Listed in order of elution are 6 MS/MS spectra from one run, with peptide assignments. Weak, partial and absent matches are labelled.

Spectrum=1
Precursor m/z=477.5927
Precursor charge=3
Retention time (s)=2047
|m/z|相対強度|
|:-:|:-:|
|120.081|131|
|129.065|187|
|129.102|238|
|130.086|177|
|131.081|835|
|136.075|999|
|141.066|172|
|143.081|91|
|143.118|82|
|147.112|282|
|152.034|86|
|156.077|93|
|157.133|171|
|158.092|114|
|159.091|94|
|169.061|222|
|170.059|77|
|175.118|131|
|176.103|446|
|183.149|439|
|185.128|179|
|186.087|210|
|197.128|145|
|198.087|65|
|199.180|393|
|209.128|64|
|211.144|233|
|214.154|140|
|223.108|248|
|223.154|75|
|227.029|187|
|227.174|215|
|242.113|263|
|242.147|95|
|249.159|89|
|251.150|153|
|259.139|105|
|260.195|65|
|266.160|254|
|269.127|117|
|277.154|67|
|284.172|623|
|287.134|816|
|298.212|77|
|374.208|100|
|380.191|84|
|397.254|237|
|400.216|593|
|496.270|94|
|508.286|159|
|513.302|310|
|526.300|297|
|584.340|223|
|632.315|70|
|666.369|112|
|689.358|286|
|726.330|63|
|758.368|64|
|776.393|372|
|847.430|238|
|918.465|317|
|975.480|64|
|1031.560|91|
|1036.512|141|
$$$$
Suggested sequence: (cam)-TQILAASYELHK (favoured)
Annotated peaks: y1 at 147.112, y2 at 284.172, y3 at 397.254, y4 at 526.300, y5 at 689.358, y6 at 776.393, y7 at 847.430, y8 at 918.465, y9 at 1031.560, b2 at 287.134, b3 at 400.216, b4 at 513.302, b5 at 584.340, y1-H2O at 129.102, y1-NH3 at 130.086, y2-H2O at 266.160, y4-H2O at 508.286, y6-NH3 2+ at 380.191, b2-H2O at 269.127, b4-NH3 at 496.270, a1 at 131.081, a2 at 259.139, int(AA) at 143.081, int(LA-CO) at 157.133, int(LA) at 185.128, int(IL-CO) at 199.180, int(LH-CO) at 223.154, int(IL) at 227.174, int(LH) at 251.150, int(ILA) at 298.212, immonium Y at 136.075

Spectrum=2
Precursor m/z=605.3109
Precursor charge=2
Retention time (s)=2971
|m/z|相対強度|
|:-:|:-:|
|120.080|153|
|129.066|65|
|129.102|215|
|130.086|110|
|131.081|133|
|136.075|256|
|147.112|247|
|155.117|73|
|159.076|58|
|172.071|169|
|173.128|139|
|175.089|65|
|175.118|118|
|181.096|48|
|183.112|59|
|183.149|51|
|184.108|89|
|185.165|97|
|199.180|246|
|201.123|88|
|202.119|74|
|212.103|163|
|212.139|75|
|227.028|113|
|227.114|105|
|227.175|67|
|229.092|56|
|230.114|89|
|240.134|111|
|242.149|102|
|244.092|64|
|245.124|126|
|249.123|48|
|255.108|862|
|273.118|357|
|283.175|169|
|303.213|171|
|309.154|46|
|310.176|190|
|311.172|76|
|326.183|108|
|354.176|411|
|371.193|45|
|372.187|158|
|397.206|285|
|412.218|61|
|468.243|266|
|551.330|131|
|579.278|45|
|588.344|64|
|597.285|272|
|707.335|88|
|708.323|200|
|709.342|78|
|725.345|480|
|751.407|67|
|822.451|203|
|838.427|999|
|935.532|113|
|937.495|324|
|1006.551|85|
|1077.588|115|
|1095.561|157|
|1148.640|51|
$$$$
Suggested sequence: (carb)-AGTVLQEASYK (probable)
Modified residues: carbamylation on the N-terminus | Monoisotopic mass: 1208.6037 Da | Matched intensity: 66% | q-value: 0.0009
Annotated peaks: y1 at 147.112, y2 at 310.176, y3 at 397.206, y4 at 468.243, y5 at 597.285, y6 at 725.345, y7 at 838.427, y8 at 937.495, y10 at 1095.561, b2 at 172.071, b3 at 273.118, b4 at 372.187, y1-H2O at 129.102, y1-NH3 at 130.086, y5-H2O at 579.278, y6-H2O at 707.335, y6-NH3 at 708.323, b3-H2O at 255.108, b4-H2O at 354.176, a3 at 245.124, int(GT-CO) at 131.081, int(GT) at 159.076, int(TV-CO) at 173.128, int(TV-H2O) at 183.112, int(TV) at 201.123, int(LQ) at 242.149, int(LQE) at 371.193, immonium Y at 136.075

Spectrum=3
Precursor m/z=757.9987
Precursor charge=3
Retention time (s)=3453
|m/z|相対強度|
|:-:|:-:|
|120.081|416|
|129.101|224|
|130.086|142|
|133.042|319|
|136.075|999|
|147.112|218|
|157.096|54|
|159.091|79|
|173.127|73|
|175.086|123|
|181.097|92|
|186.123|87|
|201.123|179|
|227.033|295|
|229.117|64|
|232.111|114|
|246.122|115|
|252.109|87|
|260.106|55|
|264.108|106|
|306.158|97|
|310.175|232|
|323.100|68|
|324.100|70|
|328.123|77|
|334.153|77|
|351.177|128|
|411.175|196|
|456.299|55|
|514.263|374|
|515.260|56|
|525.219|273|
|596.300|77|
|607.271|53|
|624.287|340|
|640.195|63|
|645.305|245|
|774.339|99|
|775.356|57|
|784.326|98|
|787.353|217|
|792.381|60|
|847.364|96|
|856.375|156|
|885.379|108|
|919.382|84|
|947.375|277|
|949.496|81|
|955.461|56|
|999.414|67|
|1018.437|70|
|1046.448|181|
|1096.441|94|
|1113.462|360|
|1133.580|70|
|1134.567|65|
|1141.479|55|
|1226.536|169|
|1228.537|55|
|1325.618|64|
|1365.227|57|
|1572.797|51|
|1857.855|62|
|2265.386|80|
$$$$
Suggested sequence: SWHNVYC(cam)VINNQ(-nh3)EMGFYK (outside chance); SWHNVYC(cam)VINN(-nh3)QEMGFYK (outside chance); SWHNVYC(cam)VIN(-nh3)NQEMGFYK (outside chance)
The fragments leave the site open.
Annotated peaks, taking the likeliest candidate: y1 at 147.112, y2 at 310.175, y4 at 514.263, y5 at 645.305, y6 at 774.339, y7 at 885.379, y8 at 999.414, y9 at 1113.462, y10 at 1226.536, y11 at 1325.618, b3 at 411.175, b4 at 525.219, b5 at 624.287, b6 at 787.353, b7 at 947.375, b8 at 1046.448, y1-H2O at 129.101, y1-NH3 at 130.086, y9-NH3 at 1096.441, a2 at 246.122, a7 at 919.382, int(C(cam)V-CO) at 232.111, int(HN) at 252.109, int(C(cam)V) at 260.106, int(YC(cam)) at 324.100, int(HNV) at 351.177, immonium F at 120.081, immonium C(cam) at 133.042, immonium Y at 136.075, immonium W at 159.091

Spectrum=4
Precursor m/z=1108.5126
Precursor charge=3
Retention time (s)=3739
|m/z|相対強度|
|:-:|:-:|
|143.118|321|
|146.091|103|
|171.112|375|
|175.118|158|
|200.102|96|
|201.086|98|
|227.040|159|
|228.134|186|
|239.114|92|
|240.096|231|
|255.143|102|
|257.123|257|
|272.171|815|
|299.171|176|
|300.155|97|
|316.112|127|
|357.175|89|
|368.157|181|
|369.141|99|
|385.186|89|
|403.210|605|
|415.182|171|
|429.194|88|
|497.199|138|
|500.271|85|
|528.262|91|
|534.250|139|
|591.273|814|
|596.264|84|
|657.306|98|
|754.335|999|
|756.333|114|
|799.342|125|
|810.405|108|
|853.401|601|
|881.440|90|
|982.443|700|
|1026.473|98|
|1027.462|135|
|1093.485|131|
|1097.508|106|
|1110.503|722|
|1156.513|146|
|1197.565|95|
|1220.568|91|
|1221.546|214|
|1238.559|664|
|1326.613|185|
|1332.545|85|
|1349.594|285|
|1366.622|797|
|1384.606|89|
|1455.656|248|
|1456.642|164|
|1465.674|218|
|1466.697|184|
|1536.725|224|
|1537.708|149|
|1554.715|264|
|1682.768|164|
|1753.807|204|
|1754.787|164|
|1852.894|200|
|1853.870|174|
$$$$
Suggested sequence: no peptide assigned

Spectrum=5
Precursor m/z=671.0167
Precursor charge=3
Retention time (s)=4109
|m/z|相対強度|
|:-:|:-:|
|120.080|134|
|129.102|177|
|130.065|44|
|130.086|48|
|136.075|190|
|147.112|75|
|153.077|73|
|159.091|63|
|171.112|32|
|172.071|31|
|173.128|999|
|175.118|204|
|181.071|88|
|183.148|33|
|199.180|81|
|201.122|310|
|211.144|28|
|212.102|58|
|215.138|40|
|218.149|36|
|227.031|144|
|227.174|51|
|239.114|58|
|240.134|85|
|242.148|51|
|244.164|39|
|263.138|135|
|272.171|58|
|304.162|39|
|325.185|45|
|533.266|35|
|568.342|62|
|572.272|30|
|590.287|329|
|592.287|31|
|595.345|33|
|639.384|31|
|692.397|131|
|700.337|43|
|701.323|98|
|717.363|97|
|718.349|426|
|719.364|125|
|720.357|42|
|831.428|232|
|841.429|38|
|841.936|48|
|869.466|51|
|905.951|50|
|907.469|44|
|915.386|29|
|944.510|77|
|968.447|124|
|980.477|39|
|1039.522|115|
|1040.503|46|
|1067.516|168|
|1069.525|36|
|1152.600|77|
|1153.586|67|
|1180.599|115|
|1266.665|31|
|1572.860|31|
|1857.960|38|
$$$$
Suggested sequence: SLEGGNFIAGVLIQGTQER, carrying a sodium ion in place of a proton (+21.982 Da) at an undetermined site (probable)
Annotated peaks: y1 at 175.118, y2 at 304.162, y4 at 533.266, y5 at 590.287, y6 at 718.349, y7 at 831.428, y8 at 944.510, y17 2+ at 905.951, b2 at 201.122, b10 at 968.447, b11 at 1067.516, b12 at 1180.599, y5-H2O at 572.272, y6-H2O at 700.337, y6-NH3 at 701.323, a2 at 173.128, a12 at 1152.600, int(GN) at 172.071, int(LI-CO) at 199.180, int(LI) at 227.174, int(IQ) at 242.148, immonium F at 120.080

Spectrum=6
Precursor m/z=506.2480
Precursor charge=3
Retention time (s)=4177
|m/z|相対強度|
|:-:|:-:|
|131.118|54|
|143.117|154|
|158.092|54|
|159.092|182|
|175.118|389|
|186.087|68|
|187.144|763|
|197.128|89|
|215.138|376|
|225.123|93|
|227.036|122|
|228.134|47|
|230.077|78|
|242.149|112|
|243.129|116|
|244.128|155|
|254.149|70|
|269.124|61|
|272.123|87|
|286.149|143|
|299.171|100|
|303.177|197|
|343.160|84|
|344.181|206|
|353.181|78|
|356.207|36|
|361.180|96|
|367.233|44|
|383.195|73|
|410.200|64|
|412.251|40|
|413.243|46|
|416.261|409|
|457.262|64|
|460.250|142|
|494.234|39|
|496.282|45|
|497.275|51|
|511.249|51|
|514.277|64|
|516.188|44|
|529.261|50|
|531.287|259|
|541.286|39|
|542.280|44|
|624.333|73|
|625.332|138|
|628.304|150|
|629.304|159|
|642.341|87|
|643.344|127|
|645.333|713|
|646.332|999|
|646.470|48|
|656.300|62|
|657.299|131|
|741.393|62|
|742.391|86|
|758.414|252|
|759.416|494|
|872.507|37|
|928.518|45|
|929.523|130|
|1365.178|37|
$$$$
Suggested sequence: (cam)-DVEDEILWVGER (favoured)
Annotated peaks: y1 at 175.118, y3 at 361.180, y4 at 460.250, y5 at 646.332, y6 at 759.416, y7 at 872.507, b2 at 272.123, b4 at 516.188, y1-NH3 at 158.092, y2-H2O at 286.149, y5-NH3 at 629.304, y6-H2O at 741.393, y6-NH3 at 742.391, a2 at 244.128, immonium W at 159.092

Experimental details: organism=Homo sapiens. Conditions of this sample: strain: HepG2-NTCP-K7; material: cell extract; time: 5 min; extract: streptavidin bead pull-down, urea elution. Proteins were subjected to digestion with trypsin. The spectra come from Orbitrap Exploris 480, and fragmentation was by HCD.